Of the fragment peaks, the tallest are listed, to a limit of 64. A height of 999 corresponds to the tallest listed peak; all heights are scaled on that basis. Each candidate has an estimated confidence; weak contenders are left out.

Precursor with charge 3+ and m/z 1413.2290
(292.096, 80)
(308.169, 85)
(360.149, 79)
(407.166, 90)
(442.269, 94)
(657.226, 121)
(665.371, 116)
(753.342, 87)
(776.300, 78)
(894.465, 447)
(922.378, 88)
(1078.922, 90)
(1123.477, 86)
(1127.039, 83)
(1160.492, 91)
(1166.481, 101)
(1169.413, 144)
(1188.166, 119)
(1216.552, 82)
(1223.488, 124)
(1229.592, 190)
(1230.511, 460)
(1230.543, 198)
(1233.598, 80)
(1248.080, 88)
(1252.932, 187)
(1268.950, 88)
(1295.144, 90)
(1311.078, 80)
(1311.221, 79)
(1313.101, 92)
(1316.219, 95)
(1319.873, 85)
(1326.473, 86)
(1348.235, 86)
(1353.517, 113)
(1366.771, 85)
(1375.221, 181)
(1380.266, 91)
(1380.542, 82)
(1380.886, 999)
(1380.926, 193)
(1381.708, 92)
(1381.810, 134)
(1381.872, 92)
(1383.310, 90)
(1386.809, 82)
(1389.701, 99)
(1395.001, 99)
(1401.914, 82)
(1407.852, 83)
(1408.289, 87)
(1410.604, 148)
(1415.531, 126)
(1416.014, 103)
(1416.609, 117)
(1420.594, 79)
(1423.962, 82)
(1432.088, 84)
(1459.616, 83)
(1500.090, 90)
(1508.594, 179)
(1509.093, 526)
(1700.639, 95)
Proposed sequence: LKDLGHPVEEEDELES[+79.9663]GDQEDEDDES[+79.9663]EDPGKDLDHI
Confidence: 60%
Other candidates: none of these (confidence 40%)
Measured neutral mass: 4236.665 Da
Assignments:
mz,ion
894.465,y8
1169.413,y20^2
1252.932,y21^2 +S[+79.9663]
1229.592,b11-H2O
1700.639,b30-H3PO4^2
1380.542,prec-H3PO4^3

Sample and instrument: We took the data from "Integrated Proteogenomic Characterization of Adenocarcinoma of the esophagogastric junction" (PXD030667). In terms of species, the sample is from Homo sapiens. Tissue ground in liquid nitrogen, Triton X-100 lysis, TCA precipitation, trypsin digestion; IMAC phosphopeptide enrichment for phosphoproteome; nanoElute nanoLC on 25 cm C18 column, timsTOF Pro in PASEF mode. Protease: trypsin.